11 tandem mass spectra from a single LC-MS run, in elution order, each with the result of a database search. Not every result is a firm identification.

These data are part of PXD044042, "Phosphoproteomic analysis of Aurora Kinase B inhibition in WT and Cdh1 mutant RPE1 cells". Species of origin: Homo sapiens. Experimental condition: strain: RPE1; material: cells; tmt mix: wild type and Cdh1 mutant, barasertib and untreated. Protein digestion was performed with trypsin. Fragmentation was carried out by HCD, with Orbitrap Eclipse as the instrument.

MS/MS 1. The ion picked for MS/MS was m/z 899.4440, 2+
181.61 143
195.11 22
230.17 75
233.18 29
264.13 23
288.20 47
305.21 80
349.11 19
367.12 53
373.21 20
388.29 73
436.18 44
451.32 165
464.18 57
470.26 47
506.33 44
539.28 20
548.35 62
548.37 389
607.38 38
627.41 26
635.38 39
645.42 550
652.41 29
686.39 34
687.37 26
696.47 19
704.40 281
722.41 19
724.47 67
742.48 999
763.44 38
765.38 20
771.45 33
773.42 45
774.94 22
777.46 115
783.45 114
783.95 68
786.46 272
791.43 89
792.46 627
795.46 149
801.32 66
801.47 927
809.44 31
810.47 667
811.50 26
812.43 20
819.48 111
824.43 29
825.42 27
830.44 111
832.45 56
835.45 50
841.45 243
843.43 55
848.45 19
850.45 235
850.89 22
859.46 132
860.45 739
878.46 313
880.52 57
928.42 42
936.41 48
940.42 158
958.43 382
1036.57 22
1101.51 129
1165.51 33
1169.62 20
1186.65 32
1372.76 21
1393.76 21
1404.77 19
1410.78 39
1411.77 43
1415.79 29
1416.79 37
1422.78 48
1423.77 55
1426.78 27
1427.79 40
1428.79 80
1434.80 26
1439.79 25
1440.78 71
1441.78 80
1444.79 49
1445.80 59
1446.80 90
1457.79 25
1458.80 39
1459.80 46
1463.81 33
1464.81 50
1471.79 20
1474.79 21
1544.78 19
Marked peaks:
451.32 → y1 +K(tmtpro)
548.37 → y2 +P
645.42 → y3 +P
742.48 → y4 +P
548.35 → b2 +(tmtpro)-SR
635.38 → b3 +S
722.41 → b4 +S
627.41 → y3-H2O
724.47 → y4-H2O
811.50 → y5-H3PO4
704.40 → b4-H2O
791.43 → b5-H3PO4
958.43 → b6-H3PO4
607.38 → a3
850.45 → precursor-H3PO4(2+)
305.21 → cleaved tag
Peptide call: (tmtpro)-SRSSS(ph)S(ph)PPPK(tmtpro)
Certainty: probable
PTMs: a TMTpro tag on the N-terminus, phosphorylation on S5, phosphorylation on S6 and a TMTpro tag on K10; Molecular formula: C58[13C]14H124N16[15N]4O28P2; Intensity explained: 31%; Cleavages seen: 7 of 9; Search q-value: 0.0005; Protein match: Serine/arginine repetitive matrix protein 2 (SRRM2, Q9UQ35)

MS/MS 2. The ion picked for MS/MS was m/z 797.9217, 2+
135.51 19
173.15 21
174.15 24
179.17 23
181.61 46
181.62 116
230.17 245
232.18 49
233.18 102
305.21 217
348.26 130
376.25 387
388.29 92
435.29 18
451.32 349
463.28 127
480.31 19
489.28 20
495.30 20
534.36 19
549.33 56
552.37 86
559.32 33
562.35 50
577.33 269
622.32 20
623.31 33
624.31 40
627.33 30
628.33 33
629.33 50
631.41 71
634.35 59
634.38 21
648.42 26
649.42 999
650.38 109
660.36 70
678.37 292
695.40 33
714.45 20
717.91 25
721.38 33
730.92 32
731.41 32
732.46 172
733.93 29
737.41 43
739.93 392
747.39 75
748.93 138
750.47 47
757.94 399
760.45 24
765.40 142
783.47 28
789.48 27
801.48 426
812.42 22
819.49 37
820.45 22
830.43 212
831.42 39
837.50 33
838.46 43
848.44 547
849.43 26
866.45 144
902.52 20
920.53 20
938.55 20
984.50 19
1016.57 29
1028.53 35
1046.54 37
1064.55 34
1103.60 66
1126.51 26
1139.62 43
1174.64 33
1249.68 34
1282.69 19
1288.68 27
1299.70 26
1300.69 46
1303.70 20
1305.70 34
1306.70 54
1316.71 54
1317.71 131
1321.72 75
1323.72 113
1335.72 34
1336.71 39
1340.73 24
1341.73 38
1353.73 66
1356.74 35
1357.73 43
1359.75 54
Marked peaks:
451.32 → y1 +K(tmtpro)
552.37 → y2 +T
649.42 → y3 +P
830.43 → y4 +T(ph)
376.25 → b1 +(tmtpro)-A
463.28 → b2 +S
577.33 → b3 +N
678.37 → b4 +T
765.40 → b5 +S
534.36 → y2-H2O
631.41 → y3-H2O
732.46 → y4-H3PO4
812.42 → y4-H2O
819.49 → y5-H3PO4
920.53 → y6-H3PO4
559.32 → b3-H2O
660.36 → b4-H2O
747.39 → b5-H2O
848.44 → b6-H3PO4
1046.54 → b8-H3PO4
1126.51 → b8-H2O
348.26 → a1
435.29 → a2
549.33 → a3
650.38 → a4
737.41 → a5
748.93 → precursor-H3PO4(2+)
305.21 → cleaved tag
Peptide call: (tmtpro)-ASNTST(ph)PTK(tmtpro)
Certainty: secure
PTMs: a TMTpro tag on the N-terminus, phosphorylation on T6 and a TMTpro tag on K9; Molecular formula: C52[13C]14H114N13[15N]4O25P; Intensity explained: 52%; Cleavages seen: 8 of 8; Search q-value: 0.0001; Protein match: Cyclin-dependent kinase 13 (CDK13, Q14004)

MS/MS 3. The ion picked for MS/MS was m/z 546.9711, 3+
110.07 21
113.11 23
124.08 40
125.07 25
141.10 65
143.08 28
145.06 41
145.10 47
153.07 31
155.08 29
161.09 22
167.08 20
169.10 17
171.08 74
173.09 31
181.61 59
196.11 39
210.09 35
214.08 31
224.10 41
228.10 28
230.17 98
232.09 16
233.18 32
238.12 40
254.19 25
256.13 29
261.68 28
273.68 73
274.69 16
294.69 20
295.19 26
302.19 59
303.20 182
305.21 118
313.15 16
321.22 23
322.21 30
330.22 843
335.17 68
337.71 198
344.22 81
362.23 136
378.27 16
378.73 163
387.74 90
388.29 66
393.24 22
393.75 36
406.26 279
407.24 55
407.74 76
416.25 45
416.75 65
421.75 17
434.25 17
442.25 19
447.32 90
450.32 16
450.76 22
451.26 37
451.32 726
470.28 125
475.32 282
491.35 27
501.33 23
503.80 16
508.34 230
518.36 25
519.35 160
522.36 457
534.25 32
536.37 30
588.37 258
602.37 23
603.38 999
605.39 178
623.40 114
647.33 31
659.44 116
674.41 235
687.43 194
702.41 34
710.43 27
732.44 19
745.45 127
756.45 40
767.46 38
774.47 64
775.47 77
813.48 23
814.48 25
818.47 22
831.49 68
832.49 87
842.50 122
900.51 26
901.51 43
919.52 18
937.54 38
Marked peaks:
451.32 → y1 +K(tmtpro)
522.36 → y2 +A
261.68 → y2(2+)
623.40 → y3 +T
710.43 → y4 +S
767.46 → y5 +G
406.26 → b1 +(tmtpro)-T
519.35 → b2 +I
605.39 → y3-H2O
303.20 → y3-H2O(2+)
501.33 → b2-H2O
588.37 → b3-H3PO4
687.43 → b4-H3PO4
774.47 → b5-H3PO4
831.49 → b6-H3PO4
378.27 → a1
491.35 → a2
214.08 → internal SGS-H2O
232.09 → internal SGS
305.21 → cleaved tag
Peptide call: (tmtpro)-TIS(ph)VSGSTAK(tmtpro)
Certainty: secure
PTMs: a TMTpro tag on the N-terminus, phosphorylation on S3 and a TMTpro tag on K10; Molecular formula: C55[13C]14H122N13[15N]4O25P; Intensity explained: 33%; Cleavages seen: 7 of 9; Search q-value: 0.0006; Protein match: DmX-like protein 2 (DMXL2, Q8TDJ6)

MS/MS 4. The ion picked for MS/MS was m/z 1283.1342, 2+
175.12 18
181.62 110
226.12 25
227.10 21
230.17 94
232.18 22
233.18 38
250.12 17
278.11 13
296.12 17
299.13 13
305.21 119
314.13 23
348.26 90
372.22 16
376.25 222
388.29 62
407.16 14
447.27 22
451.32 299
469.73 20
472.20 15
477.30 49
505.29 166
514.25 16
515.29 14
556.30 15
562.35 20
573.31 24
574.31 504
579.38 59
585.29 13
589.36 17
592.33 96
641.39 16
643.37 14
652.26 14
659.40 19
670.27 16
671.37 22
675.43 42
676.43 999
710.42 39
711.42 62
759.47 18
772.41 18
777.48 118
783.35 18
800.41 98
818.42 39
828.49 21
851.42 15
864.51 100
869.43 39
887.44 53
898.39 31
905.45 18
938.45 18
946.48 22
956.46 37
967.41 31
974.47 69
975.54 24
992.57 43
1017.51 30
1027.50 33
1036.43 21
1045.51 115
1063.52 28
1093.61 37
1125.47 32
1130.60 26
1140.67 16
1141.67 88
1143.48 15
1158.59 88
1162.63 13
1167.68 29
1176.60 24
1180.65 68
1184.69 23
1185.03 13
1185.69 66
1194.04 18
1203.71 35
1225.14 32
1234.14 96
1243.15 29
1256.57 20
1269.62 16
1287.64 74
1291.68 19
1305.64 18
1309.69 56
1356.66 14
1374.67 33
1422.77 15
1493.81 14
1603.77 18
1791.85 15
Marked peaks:
451.32 → y1 +K(tmtpro)
579.38 → y2 +Q
676.43 → y3 +P
777.48 → y4 +T
864.51 → y5 +S
992.57 → y6 +Q
1093.61 → y7 +T
1180.65 → y8 +S
1309.69 → y9 +E
1422.77 → y10 +I
1493.81 → y11 +A
376.25 → b1 +(tmtpro)-A
505.29 → b2 +E
898.39 → b5 +S(ph)PE
1143.48 → b8 +SSA
1256.57 → b9 +I
562.35 → y2-NH3
659.40 → y3-NH3
759.47 → y4-H2O
975.54 → y6-NH3
1162.63 → y8-H2O
1291.68 → y9-H2O
574.31 → b3-H3PO4
671.37 → b4-H3PO4
800.41 → b5-H3PO4
887.44 → b6-H3PO4
967.41 → b6-H2O
974.47 → b7-H3PO4
1045.51 → b8-H3PO4
1125.47 → b8-H2O
1158.59 → b9-H3PO4
1287.64 → b10-H3PO4
1374.67 → b11-H3PO4
1603.77 → b13-H3PO4
1791.85 → b15-H3PO4
348.26 → a1
477.30 → a2
1234.14 → precursor-H3PO4(2+)
226.12 → internal PQ
227.10 → internal PE
296.12 → internal PES-H2O
314.13 → internal PES
472.20 → internal PESSA
585.29 → internal PESSAI
305.21 → cleaved tag
Peptide call: (tmtpro)-AES(ph)PESSAIESTQSTPQK(tmtpro)
Certainty: probable
Close rivals: (tmtpro)-AESPESS(ph)AIESTQSTPQK(tmtpro) (outside chance)
Positional isomers that this scan does not fully resolve.
PTMs: a TMTpro tag on the N-terminus, phosphorylation on S3 and a TMTpro tag on K18; Molecular formula: C92[13C]14H176N23[15N]4O43P; Intensity explained: 71%; Cleavages seen: 14 of 17; Protein match: Sister chromatid cohesion protein PDS5 homolog B (PDS5B, Q9NTI5)

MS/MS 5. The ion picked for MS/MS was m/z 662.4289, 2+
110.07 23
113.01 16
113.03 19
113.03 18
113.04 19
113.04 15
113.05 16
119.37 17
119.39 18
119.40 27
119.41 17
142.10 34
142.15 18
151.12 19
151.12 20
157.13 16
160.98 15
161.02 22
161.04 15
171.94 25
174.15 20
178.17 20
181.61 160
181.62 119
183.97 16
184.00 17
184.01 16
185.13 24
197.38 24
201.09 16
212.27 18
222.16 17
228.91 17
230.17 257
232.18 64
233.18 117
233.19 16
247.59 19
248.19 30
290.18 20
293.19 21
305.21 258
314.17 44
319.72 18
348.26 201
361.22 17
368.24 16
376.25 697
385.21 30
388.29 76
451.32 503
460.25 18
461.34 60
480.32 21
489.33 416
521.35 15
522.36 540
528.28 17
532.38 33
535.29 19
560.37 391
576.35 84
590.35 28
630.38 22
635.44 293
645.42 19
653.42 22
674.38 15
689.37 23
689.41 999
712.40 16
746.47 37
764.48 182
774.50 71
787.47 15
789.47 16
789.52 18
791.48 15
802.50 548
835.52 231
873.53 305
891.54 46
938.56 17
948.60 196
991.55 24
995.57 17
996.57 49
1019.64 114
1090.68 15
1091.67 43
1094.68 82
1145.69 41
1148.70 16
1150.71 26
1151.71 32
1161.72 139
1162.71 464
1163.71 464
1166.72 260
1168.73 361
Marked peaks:
451.32 → y1 +K(tmtpro)
522.36 → y2 +A
635.44 → y3 +I
764.48 → y4 +E
835.52 → y5 +A
948.60 → y6 +L
376.25 → b1 +(tmtpro)-A
489.33 → b2 +L
560.37 → b3 +A
689.41 → b4 +E
802.50 → b5 +I
873.53 → b6 +A
746.47 → y4-H2O
348.26 → a1
461.34 → a2
532.38 → a3
774.50 → a5
653.42 → precursor-H2O(2+)
157.13 → internal LA-CO
185.13 → internal LA
201.09 → internal AE
314.17 → internal LAE
385.21 → internal AEIA
305.21 → cleaved tag
Peptide call: (tmtpro)-ALAEIAK(tmtpro)
Certainty: probable
Close rivals: (tmtpro)-ALAELAK(tmtpro) (outside chance)
Mass alone cannot separate the I and L versions.
PTMs: a TMTpro tag on the N-terminus and a TMTpro tag on K7; Molecular formula: C48[13C]14H108N10[15N]4O16; Intensity explained: 60%; Cleavages seen: 6 of 6; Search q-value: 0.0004

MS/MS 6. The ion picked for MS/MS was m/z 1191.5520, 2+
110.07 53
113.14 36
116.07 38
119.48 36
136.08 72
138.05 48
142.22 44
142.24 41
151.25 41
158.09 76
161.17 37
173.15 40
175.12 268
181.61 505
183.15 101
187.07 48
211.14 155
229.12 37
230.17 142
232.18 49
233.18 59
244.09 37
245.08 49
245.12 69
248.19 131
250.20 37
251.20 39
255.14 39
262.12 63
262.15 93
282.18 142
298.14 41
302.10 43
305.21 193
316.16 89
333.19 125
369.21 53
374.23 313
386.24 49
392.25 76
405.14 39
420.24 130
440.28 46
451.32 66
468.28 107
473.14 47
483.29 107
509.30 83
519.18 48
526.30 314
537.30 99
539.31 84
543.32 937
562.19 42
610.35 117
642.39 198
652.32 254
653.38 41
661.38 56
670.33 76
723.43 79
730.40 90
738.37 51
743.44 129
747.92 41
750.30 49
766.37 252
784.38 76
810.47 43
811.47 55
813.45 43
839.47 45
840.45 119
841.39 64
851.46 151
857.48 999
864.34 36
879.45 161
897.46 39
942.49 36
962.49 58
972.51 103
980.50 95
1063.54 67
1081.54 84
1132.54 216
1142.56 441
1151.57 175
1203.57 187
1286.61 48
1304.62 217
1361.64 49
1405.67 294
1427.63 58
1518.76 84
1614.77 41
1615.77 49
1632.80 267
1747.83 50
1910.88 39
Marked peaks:
175.12 → y1 +R
262.15 → y2 +S
333.19 → y3 +A
543.32 → y5 +PL
642.39 → y6 +V
743.44 → y7 +T
857.48 → y8 +N
972.51 → y9 +D
1132.54 → y10 +C(cam)
1203.57 → y11 +A
1304.62 → y12 +T
1405.67 → y13 +T
1518.76 → y14 +L
1632.80 → y15 +N
1747.83 → y16 +D
1910.88 → y17 +Y
750.30 → b3 +(tmtpro)-S(ph)YD
864.34 → b4 +N
158.09 → y1-NH3
245.12 → y2-NH3
316.16 → y3-NH3
526.30 → y5-NH3
839.47 → y8-H2O
840.45 → y8-NH3
1286.61 → y12-H2O
1614.77 → y15-H2O
1615.77 → y15-NH3
537.30 → b2-H3PO4
652.32 → b3-H3PO4
766.37 → b4-H3PO4
879.45 → b5-H3PO4
980.50 → b6-H3PO4
1081.54 → b7-H3PO4
1427.63 → b10-H3PO4
1142.56 → precursor-H3PO4(2+)
183.15 → internal PL-CO
211.14 → internal PL
282.18 → internal PLA
369.21 → internal PLAS
136.08 → imm. Y
305.21 → cleaved tag
Peptide call: (tmtpro)-S(ph)YDNLTTAC(cam)DNTVPLASR
Certainty: secure
PTMs: a TMTpro tag on the N-terminus, phosphorylation on S1 and carbamidomethylation on C9; Molecular formula: C90[13C]7H158N25[15N]2O38PS; Intensity explained: 63%; Cleavages seen: 16 of 17; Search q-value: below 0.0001; Protein match: Phosphatidylinositol-3,5-bisphosphate 3-phosphatase MTMR3 (MTMR3, Q13615)

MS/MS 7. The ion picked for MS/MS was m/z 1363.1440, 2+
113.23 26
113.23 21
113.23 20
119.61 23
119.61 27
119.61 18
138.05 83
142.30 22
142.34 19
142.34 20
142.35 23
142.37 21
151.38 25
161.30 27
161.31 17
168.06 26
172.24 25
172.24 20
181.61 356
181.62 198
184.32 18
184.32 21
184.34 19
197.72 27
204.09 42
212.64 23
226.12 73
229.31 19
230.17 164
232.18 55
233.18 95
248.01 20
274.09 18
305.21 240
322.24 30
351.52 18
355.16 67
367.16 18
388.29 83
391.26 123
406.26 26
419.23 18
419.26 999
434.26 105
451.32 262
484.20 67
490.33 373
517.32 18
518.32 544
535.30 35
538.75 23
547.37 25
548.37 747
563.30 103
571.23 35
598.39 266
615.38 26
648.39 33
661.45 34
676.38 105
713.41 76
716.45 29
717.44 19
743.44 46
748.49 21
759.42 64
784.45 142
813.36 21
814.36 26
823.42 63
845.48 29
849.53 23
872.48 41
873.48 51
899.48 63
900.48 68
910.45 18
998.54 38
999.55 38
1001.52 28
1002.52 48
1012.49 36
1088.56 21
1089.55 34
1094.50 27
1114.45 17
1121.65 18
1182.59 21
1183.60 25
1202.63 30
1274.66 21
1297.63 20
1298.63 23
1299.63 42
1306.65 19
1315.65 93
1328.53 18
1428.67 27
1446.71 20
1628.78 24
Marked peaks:
451.32 → y1 +K(tmtpro)
598.39 → y2 +F
713.41 → y3 +D
784.45 → y4 +A
899.48 → y5 +D
998.54 → y6 +V
419.26 → b1 +(tmtpro)-N
518.32 → b2 +V
615.38 → b3 +P
743.44 → b4 +Q
872.48 → b5 +E
1001.52 → b6 +E
1088.56 → b7 +S
1182.59 → y8-H3PO4
1297.63 → y9-H3PO4
1428.67 → b10-NH3
391.26 → a1
490.33 → a2
226.12 → internal PQ
355.16 → internal PQE
484.20 → internal PQEE
571.23 → internal PQEES
305.21 → cleaved tag
900.48 → y5 13C
999.55 → y6 13C
1183.60 → y8-H3PO4 13C
1298.63 → y9-H3PO4 13C
Peptide call: (tmtpro)-NVPQEESLEDS(ph)DVDADFK(tmtpro)
Certainty: secure
PTMs: a TMTpro tag on the N-terminus, phosphorylation on S11 and a TMTpro tag on K18; Molecular formula: C101[13C]14H180N23[15N]4O46P; Intensity explained: 50%; Cleavages seen: 13 of 17; Protein match: Importin subunit alpha-4 (KPNA3, O00505)

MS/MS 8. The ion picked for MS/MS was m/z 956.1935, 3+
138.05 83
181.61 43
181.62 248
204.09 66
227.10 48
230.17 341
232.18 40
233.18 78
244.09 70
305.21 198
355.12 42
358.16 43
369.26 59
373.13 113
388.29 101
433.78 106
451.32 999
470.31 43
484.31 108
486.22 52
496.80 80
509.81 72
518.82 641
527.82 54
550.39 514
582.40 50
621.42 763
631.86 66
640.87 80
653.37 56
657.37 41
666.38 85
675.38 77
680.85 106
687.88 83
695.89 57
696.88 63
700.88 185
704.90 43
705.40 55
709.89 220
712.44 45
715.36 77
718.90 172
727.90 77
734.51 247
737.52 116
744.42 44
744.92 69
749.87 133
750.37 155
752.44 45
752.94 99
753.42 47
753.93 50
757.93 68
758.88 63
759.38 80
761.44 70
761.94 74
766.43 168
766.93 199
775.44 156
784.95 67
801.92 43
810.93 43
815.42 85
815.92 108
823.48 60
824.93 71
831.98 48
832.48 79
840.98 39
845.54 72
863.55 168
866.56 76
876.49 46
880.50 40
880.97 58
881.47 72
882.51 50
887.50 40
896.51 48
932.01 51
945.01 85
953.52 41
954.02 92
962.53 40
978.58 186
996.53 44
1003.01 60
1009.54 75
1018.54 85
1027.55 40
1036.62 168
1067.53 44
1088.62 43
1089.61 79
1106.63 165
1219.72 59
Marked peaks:
451.32 → y1 +K(tmtpro)
550.39 → y2 +V
621.42 → y3 +A
734.51 → y4 +I
863.55 → y5 +E
978.58 → y6 +D
1106.63 → y7 +Q
1219.72 → y8 +I
737.52 → b1 +(tmtpro)-K(tmtpro)
369.26 → b1(2+)
866.56 → b2 +E
433.78 → b2(2+)
484.31 → b3(2+) +T
680.85 → b6(2+) +S(ph)PE
880.97 → b10(2+)
845.54 → y5-H2O
1088.62 → y7-H2O
1089.61 → y7-NH3
1036.62 → b4-H3PO4
518.82 → b4-H3PO4(2+)
631.86 → b6-H3PO4(2+)
675.38 → b7-H3PO4(2+)
715.36 → b7-H2O(2+)
718.90 → b8-H3PO4(2+)
758.88 → b8-H2O(2+)
775.44 → b9-H3PO4(2+)
815.42 → b9-H2O(2+)
831.98 → b10-H3PO4(2+)
953.52 → b12-H3PO4(2+)
227.10 → internal PE
244.09 → internal QD
355.12 → internal QDE-H2O
358.16 → internal DEI
373.13 → internal QDE
486.22 → internal IQDE
305.21 → cleaved tag
759.38 → b8-H2O(2+) 13C
815.92 → b9-H2O(2+) 13C
832.48 → b10-H3PO4(2+) 13C
881.47 → b10(2+) 13C
954.02 → b12-H3PO4(2+) 13C
Peptide call: (tmtpro)-K(tmtpro)ETS(ph)PESSLIQDEIAVK(tmtpro)
Certainty: secure
PTMs: a TMTpro tag on the N-terminus, a TMTpro tag on K1, phosphorylation on S4 and a TMTpro tag on K17; Molecular formula: C104[13C]21H212N23[15N]6O43P; Intensity explained: 58%; Cleavages seen: 12 of 16; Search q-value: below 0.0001; Protein match: Microtubule-associated protein 2 (MAP2, P11137)

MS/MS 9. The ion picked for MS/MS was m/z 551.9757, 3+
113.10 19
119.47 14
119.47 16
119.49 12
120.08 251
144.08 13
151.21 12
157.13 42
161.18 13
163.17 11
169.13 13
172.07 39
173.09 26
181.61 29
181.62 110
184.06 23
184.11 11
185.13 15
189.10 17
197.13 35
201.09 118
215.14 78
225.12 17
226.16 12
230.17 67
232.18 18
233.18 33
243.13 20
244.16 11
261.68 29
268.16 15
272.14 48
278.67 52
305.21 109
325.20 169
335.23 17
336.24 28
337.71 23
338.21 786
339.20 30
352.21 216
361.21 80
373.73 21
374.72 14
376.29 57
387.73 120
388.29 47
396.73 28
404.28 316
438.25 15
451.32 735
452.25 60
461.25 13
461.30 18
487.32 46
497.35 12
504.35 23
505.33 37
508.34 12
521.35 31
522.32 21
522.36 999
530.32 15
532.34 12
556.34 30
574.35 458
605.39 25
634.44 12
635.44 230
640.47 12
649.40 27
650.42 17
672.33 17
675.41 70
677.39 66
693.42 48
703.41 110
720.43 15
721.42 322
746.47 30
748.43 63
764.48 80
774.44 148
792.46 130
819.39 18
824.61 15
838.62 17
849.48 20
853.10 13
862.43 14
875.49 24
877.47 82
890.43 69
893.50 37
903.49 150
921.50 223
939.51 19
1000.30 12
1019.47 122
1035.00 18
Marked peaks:
451.32 → y1 +K(tmtpro)
226.16 → y1(2+)
522.36 → y2 +A
261.68 → y2(2+)
635.44 → y3 +L
764.48 → y4 +E
404.28 → b1 +(tmtpro)-V
505.33 → b2 +T
672.33 → b3 +S(ph)
819.39 → b4 +F
890.43 → b5 +A
1019.47 → b6 +E
504.35 → y2-H2O
746.47 → y4-H2O
487.32 → b2-H2O
574.35 → b3-H3PO4
721.42 → b4-H3PO4
792.46 → b5-H3PO4
921.50 → b6-H3PO4
376.29 → a1
157.13 → internal LA-CO
173.09 → internal AE-CO
185.13 → internal LA
201.09 → internal AE
215.14 → internal EL-CO
225.12 → internal EL-H2O
243.13 → internal EL
120.08 → imm. F
305.21 → cleaved tag
Peptide call: (tmtpro)-VTS(ph)FAELAK(tmtpro)
Certainty: uncertain
Close rivals: (tmtpro)-VT(ph)SFAELAK(tmtpro) (uncertain)
Positional isomers that this scan does not fully resolve.
Protein match: AP-4 complex accessory subunit RUSC2 (RUSC2, Q8N2Y8)

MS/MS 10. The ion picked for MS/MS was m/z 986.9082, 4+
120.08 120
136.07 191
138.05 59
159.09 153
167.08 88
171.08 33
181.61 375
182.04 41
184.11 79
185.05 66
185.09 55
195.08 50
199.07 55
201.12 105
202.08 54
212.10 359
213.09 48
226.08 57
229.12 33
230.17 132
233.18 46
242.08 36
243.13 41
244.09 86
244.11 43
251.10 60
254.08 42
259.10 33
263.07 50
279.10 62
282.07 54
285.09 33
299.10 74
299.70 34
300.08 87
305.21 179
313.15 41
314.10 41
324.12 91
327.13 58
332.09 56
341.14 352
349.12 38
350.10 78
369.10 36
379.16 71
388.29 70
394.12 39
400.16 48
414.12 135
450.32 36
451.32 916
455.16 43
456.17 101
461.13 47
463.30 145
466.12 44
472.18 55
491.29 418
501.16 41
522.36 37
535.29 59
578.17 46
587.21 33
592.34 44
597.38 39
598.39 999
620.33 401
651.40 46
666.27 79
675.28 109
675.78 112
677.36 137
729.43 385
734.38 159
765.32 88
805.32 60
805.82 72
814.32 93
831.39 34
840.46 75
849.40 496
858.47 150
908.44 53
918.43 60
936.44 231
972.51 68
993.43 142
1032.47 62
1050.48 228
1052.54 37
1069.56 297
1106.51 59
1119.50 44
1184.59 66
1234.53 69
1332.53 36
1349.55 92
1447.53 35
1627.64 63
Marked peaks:
451.32 → y1 +K(tmtpro)
598.39 → y2 +F
299.70 → y2(2+)
729.43 → y3 +M
858.47 → y4 +E
972.51 → y5 +N
1069.56 → y6 +P
535.29 → y6(2+)
1184.59 → y7 +D
491.29 → b1 +(tmtpro)-W
620.33 → b2 +E
677.36 → b3 +G
734.38 → b4 +G
849.40 → b5 +D
936.44 → b6 +S
1050.48 → b7 +N
1447.53 → b10 +S(ph)DD
840.46 → y4-H2O
1052.54 → y6-NH3
831.39 → b5-H2O
918.43 → b6-H2O
1032.47 → b7-H2O
1119.50 → b8-H3PO4
1234.53 → b9-H3PO4
1349.55 → b10-H3PO4
1627.64 → b12-H3PO4
463.30 → a1
592.34 → a2
908.44 → a6
184.11 → internal PN-CO
185.09 → internal DP-CO
201.12 → internal DL-CO
202.08 → internal SN
212.10 → internal PN
213.09 → internal DP
226.08 → internal NE-H2O
229.12 → internal DL
243.13 → internal LE
244.09 → internal NE
244.11 → internal GW
251.10 → internal DY-CO
259.10 → internal SNG
263.07 → internal DM(ox)
279.10 → internal DY
327.13 → internal DPN
332.09 → internal SDM(ox)-H2O
341.14 → internal PNE
349.12 → internal M(ox)SN
350.10 → internal SDM(ox)
394.12 → internal DDY
456.17 → internal DPNE
472.18 → internal PNEM
120.08 → imm. F
136.07 → imm. Y
159.09 → imm. W
305.21 → cleaved tag
Peptide call: (tmtpro)-WEGGDSNS(ph)DDYDLESDM(ox)SNGWDPNEMFK(tmtpro)
Certainty: secure
PTMs: a TMTpro tag on the N-terminus, phosphorylation on S8, oxidation on M17 and a TMTpro tag on K28; Molecular formula: C152[13C]14H237N36[15N]4O65PS2; Intensity explained: 73%; Cleavages seen: 15 of 27; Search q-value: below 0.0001; Protein match: Ataxin-2-like protein (ATXN2L, Q8WWM7)

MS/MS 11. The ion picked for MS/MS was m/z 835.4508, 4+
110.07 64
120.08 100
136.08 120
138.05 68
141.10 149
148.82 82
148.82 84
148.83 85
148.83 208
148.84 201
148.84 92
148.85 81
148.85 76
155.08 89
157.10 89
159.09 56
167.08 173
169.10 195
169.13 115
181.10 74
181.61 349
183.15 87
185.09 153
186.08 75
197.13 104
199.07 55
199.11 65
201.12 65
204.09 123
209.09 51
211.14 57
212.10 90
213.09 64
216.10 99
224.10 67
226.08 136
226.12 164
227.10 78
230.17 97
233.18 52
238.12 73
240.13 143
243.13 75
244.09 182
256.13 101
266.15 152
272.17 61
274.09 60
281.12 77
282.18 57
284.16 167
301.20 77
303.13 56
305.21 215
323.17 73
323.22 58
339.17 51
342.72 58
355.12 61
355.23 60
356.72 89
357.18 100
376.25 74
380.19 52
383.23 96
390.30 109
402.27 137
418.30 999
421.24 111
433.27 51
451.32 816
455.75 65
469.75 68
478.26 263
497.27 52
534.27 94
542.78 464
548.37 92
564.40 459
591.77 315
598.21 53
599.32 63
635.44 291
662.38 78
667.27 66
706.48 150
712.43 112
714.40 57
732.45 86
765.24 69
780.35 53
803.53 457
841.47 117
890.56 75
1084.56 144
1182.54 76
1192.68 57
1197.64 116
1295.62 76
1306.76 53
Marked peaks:
451.32 → y1 +K(tmtpro)
564.40 → y2 +L
635.44 → y3 +A
706.48 → y4 +A
803.53 → y5 +P
402.27 → y5(2+)
890.56 → y6 +S
1192.68 → y9 +STN
418.30 → b1 +(tmtpro)-L
1182.54 → b7
1295.62 → b8 +L
712.43 → b4-H3PO4
841.47 → b5-H3PO4
1084.56 → b7-H3PO4
1197.64 → b8-H3PO4
390.30 → a1
238.12 → internal SPA-H2O
240.13 → internal PAA
256.13 → internal SPA
266.15 → internal PSV-H2O
284.16 → internal PSV
303.13 → internal STN
339.17 → internal NEL-H2O
357.18 → internal NEL
383.23 → internal PSVV
765.24 → internal PS(ph)QENE
305.21 → cleaved tag
Peptide call: (tmtpro)-LPS(ph)QENELLENPSVVLSTNSPAALK(tmtpro)
Certainty: secure
PTMs: a TMTpro tag on the N-terminus, phosphorylation on S3 and a TMTpro tag on K25; Molecular formula: C131[13C]14H243N32[15N]4O50P; Intensity explained: 42%; Cleavages seen: 10 of 24; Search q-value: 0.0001; Protein match: Rho guanine nucleotide exchange factor 26 (ARHGEF26, Q96DR7)